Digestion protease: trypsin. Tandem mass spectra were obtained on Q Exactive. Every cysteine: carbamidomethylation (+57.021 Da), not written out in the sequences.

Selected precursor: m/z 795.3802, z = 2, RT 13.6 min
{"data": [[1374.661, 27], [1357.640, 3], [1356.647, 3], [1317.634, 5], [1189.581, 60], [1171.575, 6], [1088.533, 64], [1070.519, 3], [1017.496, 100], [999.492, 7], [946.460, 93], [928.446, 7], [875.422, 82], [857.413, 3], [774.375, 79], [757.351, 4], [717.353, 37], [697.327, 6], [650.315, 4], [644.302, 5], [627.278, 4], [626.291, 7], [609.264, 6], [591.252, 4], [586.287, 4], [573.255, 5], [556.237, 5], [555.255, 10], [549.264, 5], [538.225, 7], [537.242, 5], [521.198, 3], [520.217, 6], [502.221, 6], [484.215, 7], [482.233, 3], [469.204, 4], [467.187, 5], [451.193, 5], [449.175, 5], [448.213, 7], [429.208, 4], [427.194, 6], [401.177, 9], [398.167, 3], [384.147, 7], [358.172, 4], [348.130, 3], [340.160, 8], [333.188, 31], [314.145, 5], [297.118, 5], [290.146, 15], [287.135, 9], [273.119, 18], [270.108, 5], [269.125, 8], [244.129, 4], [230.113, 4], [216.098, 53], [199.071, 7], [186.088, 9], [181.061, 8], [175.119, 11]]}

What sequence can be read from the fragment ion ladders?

The precursor has m/z 795.3802 and charge 2+, which gives a neutral mass of 1588.746 Da.

Reading the y ions from the C-terminus, with water plus a proton (19.018) as the start:
y1 175.119: +156.101 = R
y3 333.188: +158.069 = a mass that would fit A + S, or G + T
y4 448.213: +115.025 = D
y5 549.264: +101.051 = T
y7 717.353: +168.089 = a mass that would fit A + P
y8 774.375: +57.022 = G
y9 875.422: +101.047 = T
y10 946.460: +71.038 = A
y11 1017.496: +71.036 = A
y12 1088.533: +71.037 = A
y13 1189.581: +101.048 = T
y14 1317.634: +128.053 = Q
y15 1374.661: +57.027 = G
Whole peptide (MH+) minus the last y ion: 215.09 = a mass that would fit N + T, or Q + S

b ladder, starting at 1.007 for a proton, read from the N-terminus:
b2 216.098: +215.091 = a mass that would fit N + T, or Q + S
b3 273.119: +57.021 = G
b4 401.177: +128.058 = Q
b5 502.221: +101.044 = T
b7 644.302: +142.081 = tentatively A + A

Putting the steps together: (215.091 Da)GQTAAATG(168.089 Da)TD(158.069 Da)R. This is not a full sequence.

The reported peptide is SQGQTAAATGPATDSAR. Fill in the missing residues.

SQ accounts for the 215.091 gap (calc. 215.091).
PA accounts for the 168.089 gap (calc. 168.090).
SA accounts for the 158.069 gap (calc. 158.069).
The peptide's calculated mass is 1588.744 Da.

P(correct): 99%
Interpreted peaks:
175.119  y1
186.088  int. QG
199.071  b2-17
216.098  b2
230.113  int. QT
244.129  int. TAA
269.125  int. GQT-18
273.119  b3
287.135  int. GQT
314.145  int. QGQ
333.188  y3
358.172  int. GQTA
401.177  b4
429.208  y9-18^2
448.213  y4
484.215  b5-18
502.221  b5
549.264  y5
555.255  b6-18
556.237  b6-17
586.287  y13-18^2
626.291  b7-18
627.278  b7-17
644.302  b7
650.315  y14-18^2
697.327  b8-18
717.353  y7
757.351  y8-17
774.375  y8
857.413  y9-18
875.422  y9
928.446  y10-18
946.460  y10
999.492  y11-18
1017.496  y11
1070.519  y12-18
1088.533  y12
1171.575  y13-18
1189.581  y13
1317.634  y14
1356.647  y15-18
1357.640  y15-17
1374.661  y15